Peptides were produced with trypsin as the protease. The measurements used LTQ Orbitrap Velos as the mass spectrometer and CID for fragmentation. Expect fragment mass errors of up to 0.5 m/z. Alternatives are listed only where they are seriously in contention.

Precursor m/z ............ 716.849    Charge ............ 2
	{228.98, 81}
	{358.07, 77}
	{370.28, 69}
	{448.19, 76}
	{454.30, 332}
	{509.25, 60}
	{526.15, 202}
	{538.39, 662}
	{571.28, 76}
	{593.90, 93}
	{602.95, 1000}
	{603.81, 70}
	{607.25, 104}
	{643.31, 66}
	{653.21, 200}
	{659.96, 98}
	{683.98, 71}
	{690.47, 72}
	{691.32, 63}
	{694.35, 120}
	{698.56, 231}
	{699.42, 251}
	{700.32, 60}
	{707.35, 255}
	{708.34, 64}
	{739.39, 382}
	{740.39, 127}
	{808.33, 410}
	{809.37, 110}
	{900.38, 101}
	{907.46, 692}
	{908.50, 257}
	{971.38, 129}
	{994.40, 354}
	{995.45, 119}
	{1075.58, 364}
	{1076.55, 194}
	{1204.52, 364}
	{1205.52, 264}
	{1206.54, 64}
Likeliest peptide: NNPISVTTDADGTK (fairly confident, 90%)
Modifications: none
Share of listed intensity explained: 54%
Backbone bonds with an ion: 6 of 13
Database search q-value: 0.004
Measured neutral mass: 1431.683 Da
Order taken from the database: P3-I4, T8-K14
Fragment matches: 707.35 y7, 808.33 y8, 907.46 y9, 454.30 y9(2+), 994.40 y10, 1204.52 y12, 602.95 y12(2+), 659.96 y13(2+), 228.98 b2, 526.15 b5, 593.90 y12-H2O(2+), 509.25 b5-NH3, 607.25 b6-H2O, 908.50 y9 13C, 1205.52 y12 13C